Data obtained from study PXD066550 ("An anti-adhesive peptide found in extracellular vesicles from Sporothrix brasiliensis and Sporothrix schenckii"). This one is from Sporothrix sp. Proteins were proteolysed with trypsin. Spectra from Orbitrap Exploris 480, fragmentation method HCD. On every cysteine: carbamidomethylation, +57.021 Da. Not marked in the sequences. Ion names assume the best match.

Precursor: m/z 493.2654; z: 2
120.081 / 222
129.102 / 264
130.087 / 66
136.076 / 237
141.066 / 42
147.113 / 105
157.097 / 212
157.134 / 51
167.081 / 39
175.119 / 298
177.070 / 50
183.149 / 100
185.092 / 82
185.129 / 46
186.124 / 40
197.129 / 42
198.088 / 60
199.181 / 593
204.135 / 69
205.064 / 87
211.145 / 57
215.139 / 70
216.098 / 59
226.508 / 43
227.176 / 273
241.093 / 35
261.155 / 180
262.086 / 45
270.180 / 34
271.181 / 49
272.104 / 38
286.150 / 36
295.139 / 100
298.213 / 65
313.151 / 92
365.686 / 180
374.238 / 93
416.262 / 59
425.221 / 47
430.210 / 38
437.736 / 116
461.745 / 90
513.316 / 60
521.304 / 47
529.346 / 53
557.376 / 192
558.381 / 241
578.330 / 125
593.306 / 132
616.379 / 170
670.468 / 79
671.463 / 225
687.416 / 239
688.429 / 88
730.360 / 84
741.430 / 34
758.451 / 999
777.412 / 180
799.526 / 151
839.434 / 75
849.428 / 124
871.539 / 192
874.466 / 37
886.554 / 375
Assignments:
mz,ion
175.119,y1 +R
593.306,y5
730.360,y6 +H
365.686,y6²⁺
157.097,b1 +[+43.0058]-L
129.102,a1
120.081,immonium F
Assignment: [+43.0058]-LVHGDVFR (tentative, 45%)